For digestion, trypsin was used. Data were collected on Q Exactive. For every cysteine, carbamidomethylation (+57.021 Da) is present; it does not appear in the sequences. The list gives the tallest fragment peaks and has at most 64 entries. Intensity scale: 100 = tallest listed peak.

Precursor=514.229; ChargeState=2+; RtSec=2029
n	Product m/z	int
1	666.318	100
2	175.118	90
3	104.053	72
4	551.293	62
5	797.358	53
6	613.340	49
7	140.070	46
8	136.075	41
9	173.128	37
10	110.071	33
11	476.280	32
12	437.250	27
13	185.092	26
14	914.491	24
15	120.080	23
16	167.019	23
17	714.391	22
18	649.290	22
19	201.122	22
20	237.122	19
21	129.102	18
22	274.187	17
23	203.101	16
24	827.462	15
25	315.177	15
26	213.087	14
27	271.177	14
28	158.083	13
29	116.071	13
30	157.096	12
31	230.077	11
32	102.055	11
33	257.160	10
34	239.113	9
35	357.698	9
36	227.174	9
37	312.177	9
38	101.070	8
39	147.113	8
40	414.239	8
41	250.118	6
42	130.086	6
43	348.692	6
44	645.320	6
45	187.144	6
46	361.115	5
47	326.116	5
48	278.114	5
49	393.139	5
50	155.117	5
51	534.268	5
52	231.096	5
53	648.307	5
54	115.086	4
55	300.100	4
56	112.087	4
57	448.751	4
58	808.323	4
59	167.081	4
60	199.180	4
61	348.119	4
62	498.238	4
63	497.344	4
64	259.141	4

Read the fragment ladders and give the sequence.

The precursor m/z of 514.229 at charge 2+ translates to a neutral mass of 1026.443 Da.

y ions: C-terminus first, starting mass water plus a proton (19.018):
y1 175.118: +156.100 = R
y2 274.187: +99.069 = V
y3 437.250: +163.063 = Y
y4 551.293: +114.043 = N
y5 666.318: +115.025 = D
y6 797.358: +131.040 = M
Delta mass, final y ion to intact peptide (MH+): 230.09 = tentatively E + T, or M + V, order unknown

What the steps support is <gap 230.09>MDNYVR; they leave the rest open.

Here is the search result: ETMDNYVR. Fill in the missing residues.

230.09: ET, 230.090 by calculation
Its calculated mass is 1026.444 Da, and the precursor gives 1026.443.

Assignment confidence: 99%
Annotation: 102.055: a(1); 104.053: Imm-M; 112.087: Imm-R-NH3; 136.075: Imm-Y; 175.118: y(1); 203.101: a(2); 213.087: b(2)-H2O; 230.077: int DN; 231.096: b(2); 250.118: int NY-CO; 257.160: y(2)-NH3; 274.187: y(2); 278.114: int NY; 348.119: int TMD; 361.115: int MDN; 393.139: int DNY; 437.250: y(3); 534.268: y(4)-NH3; 551.293: y(4); 648.307: y(5)-H2O; 649.290: y(5)-NH3; 666.318: y(5); 797.358: y(6)